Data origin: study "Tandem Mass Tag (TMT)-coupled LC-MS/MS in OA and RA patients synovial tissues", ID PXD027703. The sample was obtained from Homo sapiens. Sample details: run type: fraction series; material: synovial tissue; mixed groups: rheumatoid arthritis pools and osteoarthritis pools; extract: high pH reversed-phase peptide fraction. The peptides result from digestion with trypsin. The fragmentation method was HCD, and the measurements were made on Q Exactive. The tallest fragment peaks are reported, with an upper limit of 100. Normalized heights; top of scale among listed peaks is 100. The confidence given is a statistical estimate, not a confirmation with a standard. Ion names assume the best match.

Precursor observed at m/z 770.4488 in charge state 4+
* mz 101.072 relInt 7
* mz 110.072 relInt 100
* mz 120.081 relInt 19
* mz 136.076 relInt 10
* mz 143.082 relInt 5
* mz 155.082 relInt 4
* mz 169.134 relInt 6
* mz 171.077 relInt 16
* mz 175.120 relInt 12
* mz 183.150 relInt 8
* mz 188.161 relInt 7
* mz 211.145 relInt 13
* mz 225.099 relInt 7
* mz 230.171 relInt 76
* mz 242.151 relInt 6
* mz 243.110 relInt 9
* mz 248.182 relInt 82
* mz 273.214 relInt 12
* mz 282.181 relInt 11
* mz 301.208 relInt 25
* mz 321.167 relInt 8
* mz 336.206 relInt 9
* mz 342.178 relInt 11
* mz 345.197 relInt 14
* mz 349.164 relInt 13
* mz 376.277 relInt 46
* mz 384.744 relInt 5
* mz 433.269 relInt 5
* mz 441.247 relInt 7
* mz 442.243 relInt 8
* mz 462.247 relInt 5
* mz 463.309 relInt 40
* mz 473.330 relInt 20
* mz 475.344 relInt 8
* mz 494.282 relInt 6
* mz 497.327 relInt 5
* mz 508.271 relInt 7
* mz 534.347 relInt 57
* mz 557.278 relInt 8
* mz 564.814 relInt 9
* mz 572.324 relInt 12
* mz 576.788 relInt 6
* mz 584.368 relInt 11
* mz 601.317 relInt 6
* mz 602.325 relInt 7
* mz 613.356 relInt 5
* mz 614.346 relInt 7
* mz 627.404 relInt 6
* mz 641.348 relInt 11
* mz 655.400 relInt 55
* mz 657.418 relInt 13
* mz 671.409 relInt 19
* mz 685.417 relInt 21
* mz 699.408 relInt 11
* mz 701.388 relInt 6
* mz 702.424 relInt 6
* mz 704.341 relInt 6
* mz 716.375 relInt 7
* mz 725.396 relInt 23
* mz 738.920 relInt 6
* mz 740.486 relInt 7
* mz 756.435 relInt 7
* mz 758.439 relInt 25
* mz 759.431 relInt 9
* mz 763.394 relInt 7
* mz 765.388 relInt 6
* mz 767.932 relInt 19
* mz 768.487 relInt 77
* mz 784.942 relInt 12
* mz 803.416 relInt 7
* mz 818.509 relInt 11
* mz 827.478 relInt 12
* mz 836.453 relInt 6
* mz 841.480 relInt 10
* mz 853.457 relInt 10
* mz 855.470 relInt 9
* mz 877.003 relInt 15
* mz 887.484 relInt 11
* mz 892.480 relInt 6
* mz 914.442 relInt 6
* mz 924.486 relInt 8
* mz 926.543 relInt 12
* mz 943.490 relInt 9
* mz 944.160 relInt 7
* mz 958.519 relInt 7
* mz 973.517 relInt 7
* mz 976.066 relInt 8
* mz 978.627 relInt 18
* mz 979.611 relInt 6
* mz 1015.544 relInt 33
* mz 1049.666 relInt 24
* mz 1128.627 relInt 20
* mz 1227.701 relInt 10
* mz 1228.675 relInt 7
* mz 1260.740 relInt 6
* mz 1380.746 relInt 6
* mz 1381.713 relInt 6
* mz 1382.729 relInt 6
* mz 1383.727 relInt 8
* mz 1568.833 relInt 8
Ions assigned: 376.277 is y1; 463.309 is y2; 534.347 is y3; 671.409 is y4; 336.206 is y4²⁺; 758.439 is y5; 887.484 is y6; 958.519 is y7; 1015.544 is y8; 508.271 is y8²⁺; 1128.627 is y9; 564.814 is y9²⁺; 1227.701 is y10; 614.346 is y10²⁺; 756.435 is y14²⁺; 1568.833 is y15; 784.942 is y15²⁺; 301.208 is b1; 497.327 is b3; 584.368 is b4; 655.400 is b5; 768.487 is b6; 978.627 is b8; 1049.666 is b9; 1260.740 is b11; 699.408 is b12²⁺; 841.480 is b16²⁺; 877.003 is b17²⁺; 926.543 is b18²⁺; 976.066 is b19²⁺; 1380.746 is y12-NH3; 273.214 is a1; 627.404 is a5; 740.486 is a6; 183.150 is internal-LP-CO; 211.145 is internal-LP; 225.099 is internal-SH; 242.151 is internal-LGA; 243.110 is internal-GGGA; 282.181 is internal-ALP; 349.164 is internal-PNH; 462.247 is internal-PNHL; 110.072 is imm(H); 230.171 is cleaved tag
Candidate peptides:
- [+229.1629]-APVSALPLAPNHLGGGAVVLGAESHASK[+229.1629] | 99%
Mods: a TMT 6/10/11-plex tag on the N-terminus and a TMT 6/10/11-plex tag on K28
Chemical formula: C132[13C]8H230N36[15N]2O39
Theoretical neutral mass: 3077.7391 Da
Error: +8.7 ppm
Share of listed intensity explained: 61%
Cleavages seen: 23 of 27
Protein's organism: Homo sapiens
Measured neutral mass: 3077.766 Da
Order taken from the database: P2-V3, P7-L8, P10-N11